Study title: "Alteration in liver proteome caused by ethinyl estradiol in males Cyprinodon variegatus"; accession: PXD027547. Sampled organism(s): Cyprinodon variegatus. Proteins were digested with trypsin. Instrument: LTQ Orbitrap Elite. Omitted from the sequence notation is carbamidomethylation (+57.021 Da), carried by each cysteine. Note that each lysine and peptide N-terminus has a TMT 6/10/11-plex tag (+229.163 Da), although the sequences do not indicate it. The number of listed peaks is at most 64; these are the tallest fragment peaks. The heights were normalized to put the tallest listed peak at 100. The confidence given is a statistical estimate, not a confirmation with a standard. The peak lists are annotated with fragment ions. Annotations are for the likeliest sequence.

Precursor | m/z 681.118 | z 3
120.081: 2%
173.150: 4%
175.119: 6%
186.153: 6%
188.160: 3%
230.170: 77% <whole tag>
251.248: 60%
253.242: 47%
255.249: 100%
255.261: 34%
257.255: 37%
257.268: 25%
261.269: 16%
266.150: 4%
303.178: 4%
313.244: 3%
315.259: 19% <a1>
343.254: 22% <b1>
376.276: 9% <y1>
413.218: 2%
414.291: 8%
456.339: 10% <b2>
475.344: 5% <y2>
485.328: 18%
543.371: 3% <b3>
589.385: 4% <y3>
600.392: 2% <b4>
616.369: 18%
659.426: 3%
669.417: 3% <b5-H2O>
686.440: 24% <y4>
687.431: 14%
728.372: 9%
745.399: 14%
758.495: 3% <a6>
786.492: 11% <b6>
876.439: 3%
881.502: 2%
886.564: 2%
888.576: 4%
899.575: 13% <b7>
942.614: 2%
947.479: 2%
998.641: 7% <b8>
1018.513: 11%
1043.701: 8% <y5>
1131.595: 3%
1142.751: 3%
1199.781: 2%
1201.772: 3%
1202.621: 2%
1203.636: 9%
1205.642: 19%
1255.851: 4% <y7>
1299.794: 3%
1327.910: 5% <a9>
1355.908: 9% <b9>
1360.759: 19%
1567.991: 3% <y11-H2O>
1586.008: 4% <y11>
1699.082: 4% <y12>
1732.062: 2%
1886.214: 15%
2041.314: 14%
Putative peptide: ILSGSVLVKPNVK
Match confidence: 99%
Alternatives: -
Monoisotopic mass: 2040.3279 Da
Protein match: Flavin-containing monooxygenase (A0A3Q2DPN1)
Residues: 248-260
Protein's organism: Cyprinodon variegatus
Neutral mass: 2040.332 Da
Residues the ladder does not order: S5-V6
Apparently also in the isolation window: LAAMPPAFGTR (2+, m/z 680.89): y1 175.119, b2 414.291, b3 485.328, b4 616.369, y7 745.399, y8 876.439, y9 947.479, y10 1018.513